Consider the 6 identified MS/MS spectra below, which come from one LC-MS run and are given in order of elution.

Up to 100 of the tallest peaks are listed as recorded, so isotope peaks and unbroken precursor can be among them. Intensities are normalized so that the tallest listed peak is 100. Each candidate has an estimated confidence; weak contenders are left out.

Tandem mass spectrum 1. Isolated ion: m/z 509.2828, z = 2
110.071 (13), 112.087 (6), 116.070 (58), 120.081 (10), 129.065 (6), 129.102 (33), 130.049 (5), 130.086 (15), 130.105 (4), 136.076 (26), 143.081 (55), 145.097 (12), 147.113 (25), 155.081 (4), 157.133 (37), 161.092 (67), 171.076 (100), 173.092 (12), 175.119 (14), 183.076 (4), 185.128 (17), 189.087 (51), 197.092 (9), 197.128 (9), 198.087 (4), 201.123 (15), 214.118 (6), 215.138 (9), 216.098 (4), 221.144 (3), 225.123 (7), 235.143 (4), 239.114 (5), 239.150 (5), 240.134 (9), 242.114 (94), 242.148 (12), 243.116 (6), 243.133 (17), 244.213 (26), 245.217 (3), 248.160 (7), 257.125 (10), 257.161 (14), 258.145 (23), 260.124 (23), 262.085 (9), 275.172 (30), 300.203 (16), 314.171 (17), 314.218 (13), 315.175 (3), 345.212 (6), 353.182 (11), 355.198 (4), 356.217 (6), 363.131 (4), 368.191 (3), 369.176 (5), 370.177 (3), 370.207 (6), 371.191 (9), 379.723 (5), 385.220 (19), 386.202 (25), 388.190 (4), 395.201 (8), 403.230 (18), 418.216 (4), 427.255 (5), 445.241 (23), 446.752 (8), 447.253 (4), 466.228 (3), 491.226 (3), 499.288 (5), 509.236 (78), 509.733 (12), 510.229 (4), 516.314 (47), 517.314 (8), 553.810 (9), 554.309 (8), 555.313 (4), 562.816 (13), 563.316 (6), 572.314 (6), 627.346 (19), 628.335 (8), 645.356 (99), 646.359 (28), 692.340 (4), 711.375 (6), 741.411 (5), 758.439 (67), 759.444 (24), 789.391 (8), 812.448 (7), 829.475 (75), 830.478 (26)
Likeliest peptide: STAIELQQK [confident]
Calculated monoisotopic mass: 1016.5502 Da | Matched intensity: 67% | Measured neutral mass: 1016.551 Da | Stretches of unproven order: S1-T2
Peak assignments: 147.113: y1; 275.172: y2; 403.230: y3; 516.314: y4; 645.356: y5; 758.439: y6; 379.723: y6++; 829.475: y7; 189.087: b2; 260.124: b3; 129.102: y1-H2O; 130.086: y1-NH3; 257.161: y2-H2O; 258.145: y2-NH3; 385.220: y3-H2O; 386.202: y3-NH3; 499.288: y4-NH3; 627.346: y5-H2O; 628.335: y5-NH3; 741.411: y6-NH3; 812.448: y7-NH3; 171.076: b2-H2O; 242.114: b3-H2O; 355.198: b4-H2O; 161.092: a2; 145.097: TA-CO internal; 155.081: TA-H2O internal; 157.133: AI-CO internal; 173.092: TA internal; 185.128: AI internal; 215.138: IE-CO internal; 225.123: IE-H2O internal; 242.148: LQ internal; 243.133: IE internal; 257.125: QQ internal; 314.171: AIE internal; 353.182: ELQ-H2O internal; 356.217: IEL internal; 370.207: LQQ internal; 371.191: ELQ internal; 427.255: AIEL internal; 130.105: y1-H2O isotope; 243.116: b3-H2O isotope; 315.175: AIE internal isotope; 517.314: y4 isotope; 646.359: y5 isotope; 759.444: y6 isotope; 830.478: y7 isotope

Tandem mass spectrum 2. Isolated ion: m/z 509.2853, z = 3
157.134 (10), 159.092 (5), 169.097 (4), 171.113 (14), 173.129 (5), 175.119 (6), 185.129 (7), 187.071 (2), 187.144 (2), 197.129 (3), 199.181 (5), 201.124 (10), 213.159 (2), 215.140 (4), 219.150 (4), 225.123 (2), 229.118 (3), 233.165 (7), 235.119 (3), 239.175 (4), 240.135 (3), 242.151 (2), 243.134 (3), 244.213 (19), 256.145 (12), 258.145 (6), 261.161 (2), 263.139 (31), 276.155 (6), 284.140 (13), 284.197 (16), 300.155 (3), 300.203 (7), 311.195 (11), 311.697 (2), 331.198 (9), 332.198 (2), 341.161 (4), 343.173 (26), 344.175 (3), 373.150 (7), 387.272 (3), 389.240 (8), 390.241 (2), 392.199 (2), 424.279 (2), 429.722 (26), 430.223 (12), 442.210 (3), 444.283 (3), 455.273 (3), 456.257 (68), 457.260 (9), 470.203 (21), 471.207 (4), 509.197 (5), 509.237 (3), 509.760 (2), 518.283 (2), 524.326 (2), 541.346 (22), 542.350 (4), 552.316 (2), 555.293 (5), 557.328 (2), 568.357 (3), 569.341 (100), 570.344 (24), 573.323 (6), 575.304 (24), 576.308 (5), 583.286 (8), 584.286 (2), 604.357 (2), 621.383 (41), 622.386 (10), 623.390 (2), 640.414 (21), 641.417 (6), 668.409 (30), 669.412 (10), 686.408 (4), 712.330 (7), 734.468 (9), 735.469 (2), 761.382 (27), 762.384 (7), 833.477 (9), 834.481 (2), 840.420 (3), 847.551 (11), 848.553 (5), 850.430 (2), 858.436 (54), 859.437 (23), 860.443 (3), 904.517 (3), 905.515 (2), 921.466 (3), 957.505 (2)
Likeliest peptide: RADIIVPWGEIEK [confident]
Calculated monoisotopic mass: 1524.8300 Da | Matched intensity: 67% | Measured neutral mass: 1524.834 Da | Stretches of unproven order: R1-D3, E12-K13
Peak assignments: 276.155: y2; 389.240: y3; 518.283: y4; 575.304: y5; 761.382: y6; 858.436: y7; 429.722: y7++; 957.505: y8; 343.173: b3; 456.257: b4; 569.341: b5; 668.409: b6; 258.145: y2-H2O; 840.420: y7-H2O; 552.316: b5-NH3; 541.346: a5; 640.414: a6; 187.071: AD internal; 197.129: VP internal; 201.124: DI-CO internal; 213.159: IV internal; 215.140: EI-CO internal; 225.123: EI-H2O internal; 229.118: DI internal; 243.134: EI internal; 256.145: PW-CO internal; 284.140: PW internal; 300.155: ADI internal; 341.161: PWG internal; 373.150: WGE internal; 470.203: PWGE internal; 583.286: PWGEI internal; 712.330: PWGEIE internal; 159.092: immonium W; 344.175: b3 isotope; 390.241: y3 isotope; 430.223: y7++ isotope; 457.260: b4 isotope; 471.207: PWGE internal isotope; 542.350: a5 isotope; 570.344: b5 isotope; 576.308: y5 isotope; 584.286: PWGEI internal isotope; 641.417: a6 isotope; 669.412: b6 isotope; 762.384: y6 isotope; 859.437: y7 isotope; 860.443: y7 2nd isotope

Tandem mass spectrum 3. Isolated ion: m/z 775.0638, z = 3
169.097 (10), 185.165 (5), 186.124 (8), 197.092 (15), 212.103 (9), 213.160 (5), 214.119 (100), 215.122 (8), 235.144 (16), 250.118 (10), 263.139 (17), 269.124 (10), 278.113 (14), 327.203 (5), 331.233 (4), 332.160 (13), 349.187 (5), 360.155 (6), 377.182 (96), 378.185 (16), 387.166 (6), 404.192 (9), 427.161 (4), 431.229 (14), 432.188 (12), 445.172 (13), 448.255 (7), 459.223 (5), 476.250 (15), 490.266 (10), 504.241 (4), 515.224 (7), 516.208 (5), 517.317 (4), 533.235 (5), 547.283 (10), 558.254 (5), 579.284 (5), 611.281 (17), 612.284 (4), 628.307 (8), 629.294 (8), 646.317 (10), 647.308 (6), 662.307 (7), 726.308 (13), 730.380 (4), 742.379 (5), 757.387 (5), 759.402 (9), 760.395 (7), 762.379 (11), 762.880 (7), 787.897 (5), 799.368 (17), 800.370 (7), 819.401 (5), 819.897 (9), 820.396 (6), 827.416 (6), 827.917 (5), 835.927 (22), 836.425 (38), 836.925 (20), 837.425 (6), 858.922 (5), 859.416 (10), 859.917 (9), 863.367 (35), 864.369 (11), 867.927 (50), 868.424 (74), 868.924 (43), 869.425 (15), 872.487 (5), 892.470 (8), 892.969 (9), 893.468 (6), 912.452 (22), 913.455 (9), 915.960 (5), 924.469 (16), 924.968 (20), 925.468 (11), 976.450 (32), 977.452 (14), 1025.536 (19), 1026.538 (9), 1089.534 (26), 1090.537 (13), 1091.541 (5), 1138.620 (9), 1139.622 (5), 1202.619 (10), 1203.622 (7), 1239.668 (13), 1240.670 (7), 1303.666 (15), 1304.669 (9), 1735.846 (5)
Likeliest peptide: VNYVLPNGYTIILHDTM[Oxidation]TSR [confident]
Calculated monoisotopic mass: 2322.1678 Da | Matched intensity: 86% | Measured neutral mass: 2322.170 Da | Stretches of unproven order: V1-N2, G8-Y9, T16-R20
Peak assignments: 611.281: y5; 726.308: y6; 863.367: y7; 432.188: y7++; 976.450: y8; 1089.534: y9; 1202.619: y10; 1303.666: y11; 762.379: y13++; 819.401: y14++; 867.927: y15++; 924.469: y16++; 214.119: b2; 377.182: b3; 476.250: b4; 547.283: y5-CH4SO; 662.307: y6-CH4SO; 799.368: y7-CH4SO; 912.452: y8-CH4SO; 1025.536: y9-CH4SO; 1138.620: y10-CH4SO; 1239.668: y11-CH4SO; 730.380: y13-CH4SO++; 835.927: y15-CH4SO++; 858.922: y15-H2O++; 859.416: y15-NH3++; 892.470: y16-CH4SO++; 915.960: y16-NH3++; 197.092: b2-NH3; 360.155: b3-NH3; 459.223: b4-NH3; 186.124: a2; 349.187: a3; 448.255: a4; 185.165: VL-CO internal; 212.103: PN internal; 213.160: VL internal; 235.144: YV-CO internal; 250.118: NY-CO internal; 263.139: YV internal; 269.124: PNG internal; 278.113: NY internal; 490.266: NYVL internal; 533.235: PNGYT internal; 646.317: PNGYTI internal; 215.122: b2 isotope; 378.185: b3 isotope; 612.284: y5 isotope; 762.880: y13++ isotope; 800.370: y7-CH4SO isotope; 819.897: y14++ isotope; 820.396: y14++ 2nd isotope; 836.425: y15-CH4SO++ isotope; 836.925: y15-CH4SO++ 2nd isotope; 837.425: y15-CH4SO++ 3rd isotope; 859.917: y15-NH3++ isotope; 864.369: y7 isotope; 868.424: y15++ isotope; 868.924: y15++ 2nd isotope; 869.425: y15++ 3rd isotope; 892.969: y16-CH4SO++ isotope; 893.468: y16-CH4SO++ 2nd isotope; 913.455: y8-CH4SO isotope; 924.968: y16++ isotope; 925.468: y16++ 2nd isotope; 977.452: y8 isotope; 1026.538: y9-CH4SO isotope; 1090.537: y9 isotope; 1091.541: y9 2nd isotope; 1139.622: y10-CH4SO isotope; 1203.622: y10 isotope; 1240.670: y11-CH4SO isotope; 1304.669: y11 isotope

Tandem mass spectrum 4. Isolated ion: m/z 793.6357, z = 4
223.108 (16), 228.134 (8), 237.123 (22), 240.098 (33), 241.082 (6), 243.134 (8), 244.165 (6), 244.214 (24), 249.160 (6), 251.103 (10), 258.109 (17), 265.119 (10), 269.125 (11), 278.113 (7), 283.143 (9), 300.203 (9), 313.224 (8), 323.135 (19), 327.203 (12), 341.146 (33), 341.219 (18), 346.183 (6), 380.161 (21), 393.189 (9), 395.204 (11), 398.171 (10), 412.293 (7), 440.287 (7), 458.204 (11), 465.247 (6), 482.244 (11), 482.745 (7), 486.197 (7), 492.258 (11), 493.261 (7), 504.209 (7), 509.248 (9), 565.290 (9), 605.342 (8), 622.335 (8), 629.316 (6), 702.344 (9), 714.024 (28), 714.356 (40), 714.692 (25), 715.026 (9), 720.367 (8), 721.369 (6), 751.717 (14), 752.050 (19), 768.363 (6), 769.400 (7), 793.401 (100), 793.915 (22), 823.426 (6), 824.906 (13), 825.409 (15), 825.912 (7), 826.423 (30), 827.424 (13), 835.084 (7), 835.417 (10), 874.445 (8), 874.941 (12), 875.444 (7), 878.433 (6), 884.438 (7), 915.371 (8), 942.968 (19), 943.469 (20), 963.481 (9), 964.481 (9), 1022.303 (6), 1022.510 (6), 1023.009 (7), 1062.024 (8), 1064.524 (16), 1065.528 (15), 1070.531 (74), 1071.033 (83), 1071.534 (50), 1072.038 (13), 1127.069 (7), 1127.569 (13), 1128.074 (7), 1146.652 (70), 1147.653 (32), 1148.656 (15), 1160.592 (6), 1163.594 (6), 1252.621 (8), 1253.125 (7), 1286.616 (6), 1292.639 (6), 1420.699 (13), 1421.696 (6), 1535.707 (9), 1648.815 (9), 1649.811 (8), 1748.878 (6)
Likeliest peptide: EQTYFSYLPSAHVLDQEVTHGFIYGGGR [confident]
Calculated monoisotopic mass: 3170.5098 Da | Matched intensity: 65% | Source protein: Long-chain-fatty-acid--CoA ligase, putative (EHI_079300, C4M7S1) | Measured neutral mass: 3170.514 Da | Stretches of unproven order: E1-Q2, T3-F5, S6-Y7, P9-A11, G25-R28
Peak assignments: 346.183: y4; 509.248: y5; 622.335: y6; 769.400: y7; 826.423: y8; 963.481: y9; 482.244: y9++; 1064.524: y10; 1163.594: y11; 1292.639: y12; 1420.699: y13; 1535.707: y14; 768.363: y14++; 1648.815: y15; 824.906: y15++; 874.445: y16++; 942.968: y17++; 1070.531: y20++; 714.024: y20+++; 1127.069: y21++; 751.717: y21+++; 835.084: y23+++; 258.109: b2; 702.344: y13-NH3++; 1062.024: y20-NH3++; 240.098: b2-H2O; 241.082: b2-NH3; 341.146: b3-H2O; 504.209: b4-H2O; 223.108: SY-CO internal; 237.123: TY-CO internal; 251.103: SY internal; 265.119: TY internal; 278.113: YGG internal; 380.161: YFS-H2O internal; 393.189: PSAH internal; 395.204: SAHV internal; 398.171: YFS internal; 465.247: HVLD internal; 492.258: PSAHV internal; 605.342: PSAHVL internal; 482.745: y9++ isotope; 493.261: PSAHV internal isotope; 714.356: y20+++ isotope; 714.692: y20+++ 2nd isotope; 715.026: y20+++ 3rd isotope; 752.050: y21+++ isotope; 825.409: y15++ isotope; 825.912: y15++ 2nd isotope; 827.424: y8 isotope; 835.417: y23+++ isotope; 874.941: y16++ isotope; 875.444: y16++ 2nd isotope; 943.469: y17++ isotope; 964.481: y9 isotope; 1065.528: y10 isotope; 1071.033: y20++ isotope; 1071.534: y20++ 2nd isotope; 1072.038: y20++ 3rd isotope; 1127.569: y21++ isotope; 1128.074: y21++ 2nd isotope; 1421.696: y13 isotope; 1649.811: y15 isotope

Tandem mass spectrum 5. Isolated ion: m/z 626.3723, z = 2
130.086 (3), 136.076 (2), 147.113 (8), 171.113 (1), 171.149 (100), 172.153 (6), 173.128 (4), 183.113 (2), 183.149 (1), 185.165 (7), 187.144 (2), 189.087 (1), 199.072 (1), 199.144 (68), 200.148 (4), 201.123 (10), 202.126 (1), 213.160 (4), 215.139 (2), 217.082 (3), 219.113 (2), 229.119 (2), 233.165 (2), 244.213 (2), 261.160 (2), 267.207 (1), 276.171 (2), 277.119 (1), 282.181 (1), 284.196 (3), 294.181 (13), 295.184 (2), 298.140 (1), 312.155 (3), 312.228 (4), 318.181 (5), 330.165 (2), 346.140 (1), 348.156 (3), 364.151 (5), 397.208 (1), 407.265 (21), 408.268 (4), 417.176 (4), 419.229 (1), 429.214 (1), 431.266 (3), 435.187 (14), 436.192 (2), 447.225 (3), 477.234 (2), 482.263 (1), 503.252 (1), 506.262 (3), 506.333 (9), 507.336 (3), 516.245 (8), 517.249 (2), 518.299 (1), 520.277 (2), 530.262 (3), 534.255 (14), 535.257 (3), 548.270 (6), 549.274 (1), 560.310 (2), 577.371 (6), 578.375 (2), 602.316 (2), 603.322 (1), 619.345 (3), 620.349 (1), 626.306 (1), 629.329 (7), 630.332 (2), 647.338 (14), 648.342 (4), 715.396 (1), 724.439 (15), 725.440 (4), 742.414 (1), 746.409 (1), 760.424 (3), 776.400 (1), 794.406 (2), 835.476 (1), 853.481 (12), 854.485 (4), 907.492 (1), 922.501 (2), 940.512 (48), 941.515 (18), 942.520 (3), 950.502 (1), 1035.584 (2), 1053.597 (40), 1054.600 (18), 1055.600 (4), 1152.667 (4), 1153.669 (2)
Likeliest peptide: VVISEFAVLFK [confident]
Calculated monoisotopic mass: 1250.7275 Da | Matched intensity: 83% | Source protein: Rho GDP exchange inhibitor, putative (EHI_147570, C4M6L6) | Measured neutral mass: 1250.730 Da | Stretches of unproven order: none
Peak assignments: 147.113: y1; 294.181: y2; 407.265: y3; 506.333: y4; 577.371: y5; 724.439: y6; 853.481: y7; 940.512: y8; 1053.597: y9; 1152.667: y10; 199.144: b2; 312.228: b3; 746.409: b7; 130.086: y1-NH3; 276.171: y2-H2O; 835.476: y7-H2O; 922.501: y8-H2O; 1035.584: y9-H2O; 518.299: y9-H2O++; 171.149: a2; 171.113: AV internal; 173.128: IS-CO internal; 183.113: IS-H2O internal; 185.165: VI-CO internal; 189.087: SE-CO internal; 199.072: SE-H2O internal; 201.123: IS internal; 213.160: VI internal; 217.082: SE internal; 219.113: FA internal; 233.165: LF-CO internal; 261.160: LF internal; 277.119: EF internal; 284.196: AVL internal; 312.155: ISE-H2O internal; 318.181: FAV internal; 330.165: ISE internal; 346.140: SEF-H2O internal; 348.156: EFA internal; 364.151: SEF internal; 431.266: FAVL internal; 435.187: SEFA internal; 447.225: EFAV internal; 477.234: ISEF internal; 172.153: a2 isotope; 200.148: b2 isotope; 202.126: IS internal isotope; 295.184: y2 isotope; 408.268: y3 isotope; 436.192: SEFA internal isotope; 507.336: y4 isotope; 578.375: y5 isotope; 725.440: y6 isotope; 854.485: y7 isotope; 941.515: y8 isotope; 942.520: y8 2nd isotope; 1054.600: y9 isotope; 1055.600: y9 2nd isotope; 1153.669: y10 isotope

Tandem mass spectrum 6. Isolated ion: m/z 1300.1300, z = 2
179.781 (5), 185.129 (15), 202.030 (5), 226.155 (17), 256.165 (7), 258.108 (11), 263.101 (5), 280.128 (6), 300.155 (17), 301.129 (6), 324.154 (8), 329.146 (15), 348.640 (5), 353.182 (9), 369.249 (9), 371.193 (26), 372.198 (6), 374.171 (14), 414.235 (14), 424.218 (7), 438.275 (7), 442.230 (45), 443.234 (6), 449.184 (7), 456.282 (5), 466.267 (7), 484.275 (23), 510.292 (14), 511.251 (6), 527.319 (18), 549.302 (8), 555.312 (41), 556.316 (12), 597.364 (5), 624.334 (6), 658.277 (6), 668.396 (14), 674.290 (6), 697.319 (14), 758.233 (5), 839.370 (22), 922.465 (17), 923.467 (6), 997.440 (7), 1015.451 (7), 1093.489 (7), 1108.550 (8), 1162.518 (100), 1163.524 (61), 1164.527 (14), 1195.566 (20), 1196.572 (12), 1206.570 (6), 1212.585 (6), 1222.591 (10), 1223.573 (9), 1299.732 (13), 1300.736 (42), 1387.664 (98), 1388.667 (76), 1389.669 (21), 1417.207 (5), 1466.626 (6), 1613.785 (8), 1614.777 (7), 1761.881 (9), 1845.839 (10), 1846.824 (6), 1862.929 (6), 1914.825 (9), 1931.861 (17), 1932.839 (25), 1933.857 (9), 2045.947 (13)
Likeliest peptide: ALADALLSNNNDPKPPEPFEWNF [probable]
Calculated monoisotopic mass: 2598.2391 Da | Matched intensity: 69% | Source protein: Uncharacterized protein (EHI_049680, C4LUG9) | Measured neutral mass: 2598.245 Da | Stretches of unproven order: A1-L2, S8-D12, P13-K14, P15-E17, P18-W21, N22-F23
Peak assignments: 280.128: y2; 839.370: y6; 1162.518: y9; 1387.664: y11; 1931.861: y16; 185.129: b2; 256.165: b3; 371.193: b4; 442.230: b5; 555.312: b6; 668.396: b7; 1212.585: b12; 263.101: y2-NH3; 449.184: y3-NH3; 1914.825: y16-NH3; 353.182: b4-H2O; 424.218: b5-H2O; 1195.566: b12-NH3; 414.235: a5; 527.319: a6; 226.155: PK internal; 258.108: ADA internal; 300.155: LAD internal; 301.129: WN internal; 324.154: PPE internal; 374.171: EPF internal; 549.302: PKPPE internal; 674.290: PFEWN internal; 697.319: PPEPFE internal; 372.198: b4 isotope; 443.234: b5 isotope; 556.316: b6 isotope; 1163.524: y9 isotope; 1164.527: y9 2nd isotope; 1196.572: b12-NH3 isotope; 1388.667: y11 isotope; 1389.669: y11 2nd isotope

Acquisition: Species: Entamoeba histolytica HM-1:IMSS. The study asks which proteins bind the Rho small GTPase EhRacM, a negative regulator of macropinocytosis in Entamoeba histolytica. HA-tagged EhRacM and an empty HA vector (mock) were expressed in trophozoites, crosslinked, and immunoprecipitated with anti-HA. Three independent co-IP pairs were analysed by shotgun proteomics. Sample details: strain: HM-1:IMSS; material: trophozoites; genotype: HA-EhRacM overexpression; treatment: DSP crosslinking; medium: BIS medium; extract: anti-HA co-immunoprecipitation eluate. Protein digestion was performed with trypsin. Mass spectrometer: Orbitrap Fusion Lumos.